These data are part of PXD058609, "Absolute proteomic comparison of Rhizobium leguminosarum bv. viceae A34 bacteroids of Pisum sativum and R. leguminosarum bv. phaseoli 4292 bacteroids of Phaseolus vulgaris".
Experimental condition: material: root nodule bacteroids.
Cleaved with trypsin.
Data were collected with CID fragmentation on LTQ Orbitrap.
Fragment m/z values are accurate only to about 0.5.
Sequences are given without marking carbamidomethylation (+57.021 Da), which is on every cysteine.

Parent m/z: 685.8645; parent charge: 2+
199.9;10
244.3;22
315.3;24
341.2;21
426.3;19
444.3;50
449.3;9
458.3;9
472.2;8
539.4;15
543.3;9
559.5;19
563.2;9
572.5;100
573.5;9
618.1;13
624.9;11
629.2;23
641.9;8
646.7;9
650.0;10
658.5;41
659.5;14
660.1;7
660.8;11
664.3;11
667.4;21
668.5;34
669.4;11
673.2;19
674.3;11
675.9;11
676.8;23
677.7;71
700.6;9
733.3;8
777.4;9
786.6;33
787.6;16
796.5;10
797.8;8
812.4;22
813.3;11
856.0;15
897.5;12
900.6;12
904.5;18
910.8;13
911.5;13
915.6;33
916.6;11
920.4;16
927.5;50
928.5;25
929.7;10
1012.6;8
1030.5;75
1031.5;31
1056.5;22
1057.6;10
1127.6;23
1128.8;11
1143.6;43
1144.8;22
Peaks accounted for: 244.3 (y2), 315.3 (y3), 444.3 (y4), 559.5 (y5), 658.5 (y6), 786.6 (y7), 915.6 (y8), 458.3 (y8^2+), 1030.5 (y9), 1143.6 (y10), 572.5 (y10^2+), 341.2 (b3), 812.4 (b7), 927.5 (b8), 1056.5 (b9), 1127.6 (b10), 426.3 (y4-H2O), 897.5 (y8-H2O), 1012.6 (y9-H2O), 676.8 (precursor-H2O^2+), 659.5 (y6 M+1), 787.6 (y7 M+1), 813.3 (b7 M+1), 916.6 (y8 M+1), 928.5 (b8 M+1), 1031.5 (y9 M+1), 1057.6 (b9 M+1), 1128.8 (b10 M+1), 1144.8 (y10 M+1)
First choice: NLLDEKVDEAPK 99%
Calculated mass: 1369.7089 Da
Precursor error: +4.0 ppm
Explained intensity: 62%
Cleavages seen: 9 of 11
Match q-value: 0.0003
From protein: EKN (PHAVU_002G204800g, V7CLG1)
Residues: 62-73
Species: Phaseolus vulgaris